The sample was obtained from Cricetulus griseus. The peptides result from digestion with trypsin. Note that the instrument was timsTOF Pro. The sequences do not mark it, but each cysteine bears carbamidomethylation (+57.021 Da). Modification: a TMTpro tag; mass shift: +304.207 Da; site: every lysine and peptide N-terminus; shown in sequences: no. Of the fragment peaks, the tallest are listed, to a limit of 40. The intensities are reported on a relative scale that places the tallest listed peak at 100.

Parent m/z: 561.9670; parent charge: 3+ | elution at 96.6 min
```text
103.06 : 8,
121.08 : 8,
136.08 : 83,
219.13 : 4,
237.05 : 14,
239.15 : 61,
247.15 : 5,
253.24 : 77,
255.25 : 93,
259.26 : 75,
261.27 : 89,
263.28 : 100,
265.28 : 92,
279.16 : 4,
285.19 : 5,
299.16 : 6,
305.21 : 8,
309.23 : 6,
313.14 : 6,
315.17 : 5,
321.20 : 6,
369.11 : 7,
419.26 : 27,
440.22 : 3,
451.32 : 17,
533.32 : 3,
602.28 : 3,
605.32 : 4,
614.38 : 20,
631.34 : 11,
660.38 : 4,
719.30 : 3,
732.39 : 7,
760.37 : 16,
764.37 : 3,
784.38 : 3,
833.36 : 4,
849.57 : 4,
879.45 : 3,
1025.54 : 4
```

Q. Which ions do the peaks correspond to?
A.
| m/z | ion |
|---|---|
| 136.08 | Imm-Y |
| 419.26 | b1 |
| 614.38 | y2 |
| 451.32 | y1 |
| 760.37 | b4 |
| 631.34 | b3 |
| 305.21 | cleaved tag |
| 732.39 | a4 |

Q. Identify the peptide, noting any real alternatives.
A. NPDEFYYK, almost certain

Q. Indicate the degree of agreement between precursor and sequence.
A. Error in ppm: -0.6 (calculated m/z 561.9673).

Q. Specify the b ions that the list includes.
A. b1, b3 and b4.